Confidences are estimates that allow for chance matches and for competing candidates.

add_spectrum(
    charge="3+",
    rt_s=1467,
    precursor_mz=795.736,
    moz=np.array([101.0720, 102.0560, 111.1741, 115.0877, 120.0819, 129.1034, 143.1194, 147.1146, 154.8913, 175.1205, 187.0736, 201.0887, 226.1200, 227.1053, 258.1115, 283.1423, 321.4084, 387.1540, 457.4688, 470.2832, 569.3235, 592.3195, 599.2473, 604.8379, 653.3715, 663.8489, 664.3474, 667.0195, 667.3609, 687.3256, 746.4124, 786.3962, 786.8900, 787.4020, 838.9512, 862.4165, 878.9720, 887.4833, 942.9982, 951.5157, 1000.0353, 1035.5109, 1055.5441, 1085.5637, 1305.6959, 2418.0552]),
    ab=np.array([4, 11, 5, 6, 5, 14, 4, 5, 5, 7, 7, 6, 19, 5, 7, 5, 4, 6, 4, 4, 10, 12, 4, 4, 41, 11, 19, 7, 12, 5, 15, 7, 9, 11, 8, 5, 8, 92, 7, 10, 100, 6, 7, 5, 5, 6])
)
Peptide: EGAEPQPGQWPAPTPTPLAERR
Match probability: 90%
Lower-ranked matches: none
Molecular formula: C105H161N31O33 | Monoisotopic mass: 2384.1873 Da | Explained intensity: 69% | Residues the ladder does not order: E1-G2, G8-Q9, P13-T14, P15-R21
Marked peaks:
y1: 175.1205
y8²⁺: 470.2832
y10²⁺: 569.3235
y11²⁺: 604.8379
y12²⁺: 653.3715
y13²⁺: 746.4124
y15²⁺: 838.9512
y16²⁺: 887.4833
y17²⁺: 951.5157
y18²⁺: 1000.0353
b2: 187.0736
b3: 258.1115
b4: 387.1540
y16-NH3²⁺: 878.9720
y17-NH3²⁺: 942.9982
y19-H2O²⁺: 1055.5441
a1: 102.0560
int(AE): 201.0887
int(PQ): 226.1200
int(EP): 227.1053
int(QPG): 283.1423
imm(Q): 101.0720

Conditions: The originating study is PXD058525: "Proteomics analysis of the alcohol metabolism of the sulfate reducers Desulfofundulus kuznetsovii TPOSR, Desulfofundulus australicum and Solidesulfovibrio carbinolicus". The sample: material: cells; genotype: wild type; treatment: electron donor: ethanol; dose: 20 mM; medium: sulfate basal medium with cobalt and vitamin B12; time: mid-exponential phase. Cleavage enzyme: trypsin. Instrument: Orbitrap Exploris 480, HCD.